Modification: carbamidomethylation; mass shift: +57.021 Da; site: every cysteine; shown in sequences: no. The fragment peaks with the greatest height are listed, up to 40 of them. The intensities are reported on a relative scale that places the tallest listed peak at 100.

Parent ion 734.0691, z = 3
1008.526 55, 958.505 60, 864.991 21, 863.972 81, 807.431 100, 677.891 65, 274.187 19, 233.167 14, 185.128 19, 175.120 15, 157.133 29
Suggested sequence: ALTGMLGSDVRENILGVAEVR
ID confidence: probable, 90%
Calculated monoisotopic mass: 2199.1682 Da
Precursor error: +7.9 ppm
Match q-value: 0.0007
Residues whose order the peaks leave open: A1-L2, T3-L6, G7-D9, V10-E19
Fragment matches: 807.43 y15^2, 677.89 y12^2, 1008.53 y19^2, 157.13 a2, 274.19 y2, 185.13 b2, 175.12 y1

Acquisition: Protease for the digest: trypsin. Mass spectrometer: Q Exactive.